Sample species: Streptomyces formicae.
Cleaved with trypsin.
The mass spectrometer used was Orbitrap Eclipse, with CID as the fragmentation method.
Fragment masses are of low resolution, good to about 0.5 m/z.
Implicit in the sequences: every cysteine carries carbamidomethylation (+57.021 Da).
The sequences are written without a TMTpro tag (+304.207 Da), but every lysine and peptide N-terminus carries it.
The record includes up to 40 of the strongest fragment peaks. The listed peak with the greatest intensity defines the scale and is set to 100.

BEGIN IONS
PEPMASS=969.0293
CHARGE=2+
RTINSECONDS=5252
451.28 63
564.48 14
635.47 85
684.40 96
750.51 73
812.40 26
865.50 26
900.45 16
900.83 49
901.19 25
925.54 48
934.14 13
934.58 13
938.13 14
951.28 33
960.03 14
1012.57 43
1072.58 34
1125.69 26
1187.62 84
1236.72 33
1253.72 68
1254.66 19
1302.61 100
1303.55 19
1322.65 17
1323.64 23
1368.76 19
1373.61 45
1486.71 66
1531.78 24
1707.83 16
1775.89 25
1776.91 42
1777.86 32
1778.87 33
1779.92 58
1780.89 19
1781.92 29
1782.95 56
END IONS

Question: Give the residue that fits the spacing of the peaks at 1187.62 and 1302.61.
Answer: Gap 114.99: aspartate (D), residue mass 115.03.

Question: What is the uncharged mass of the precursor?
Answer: First m/z − 1.00728, then × 2: 1936.044 Da.

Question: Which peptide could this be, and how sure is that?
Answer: TYDQLFDDALK
Conf.: high

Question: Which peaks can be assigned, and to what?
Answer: {"451.28": "y1", "564.48": "y2", "635.47": "y3", "750.51": "y4", "865.50": "y5", "1012.57": "y6", "1125.69": "y7", "1253.72": "y8", "1368.76": "y9", "1531.78": "y10", "684.40": "b3", "812.40": "b4", "925.54": "b5", "1072.58": "b6", "1187.62": "b7", "1302.61": "b8", "1373.61": "b9", "1486.71": "b10", "1236.72": "y8-NH3", "960.03": "precursor-H2O++", "1254.66": "y8 13C", "1303.55": "b8 13C"}

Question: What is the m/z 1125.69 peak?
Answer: mz=1125.69; ion=y7; description=the last 7 residues (LFDDALK), charge 1+

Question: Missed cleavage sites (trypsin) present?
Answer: Count: 0.